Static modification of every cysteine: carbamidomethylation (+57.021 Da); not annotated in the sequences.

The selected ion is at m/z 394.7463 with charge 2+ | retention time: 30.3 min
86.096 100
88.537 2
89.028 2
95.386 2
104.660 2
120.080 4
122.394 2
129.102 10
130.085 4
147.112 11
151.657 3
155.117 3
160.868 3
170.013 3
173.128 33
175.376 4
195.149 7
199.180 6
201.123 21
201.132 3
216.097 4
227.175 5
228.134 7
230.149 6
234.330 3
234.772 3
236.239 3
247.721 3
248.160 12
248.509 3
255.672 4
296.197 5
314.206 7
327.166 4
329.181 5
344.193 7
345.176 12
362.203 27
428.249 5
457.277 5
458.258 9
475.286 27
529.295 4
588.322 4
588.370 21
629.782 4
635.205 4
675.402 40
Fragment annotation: y1 +K (147.112), y2 +T (248.160), y3 +N (362.203), y4 +L (475.286), y5 +I (588.370), y6 +S (675.402), b2 +LS (201.123), b3 +I (314.206), y1-18 (129.102), y1-17 (130.085), y2-18 (230.149), y3-18 (344.193), y3-17 (345.176), y4-18 (457.277), y4-17 (458.258), b3-18 (296.197), a2 (173.128), int IL-28 (199.180), int NT (216.097), int IL (227.175), int LN (228.134), int LNT (329.181), int SILN (428.249), imm. L/I (86.096)
Suggested sequence: LSILNTK, probability 99%
Mods: none; Calculated mass: 787.4804 Da; Intensity explained: 83%; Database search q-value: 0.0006; Precursor neutral mass: 787.478 Da; Order not shown by the fragments: none

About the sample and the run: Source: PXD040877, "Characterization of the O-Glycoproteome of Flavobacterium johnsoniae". Organism(s): Flavobacterium johnsoniae UW101. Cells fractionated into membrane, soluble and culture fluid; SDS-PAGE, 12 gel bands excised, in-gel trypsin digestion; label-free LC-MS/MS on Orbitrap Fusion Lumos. Sample conditions: strain: UW101; extract: SDS-PAGE gel bands, trypsin digest. The proteins had been digested by trypsin. Source instrument: Orbitrap Fusion Lumos.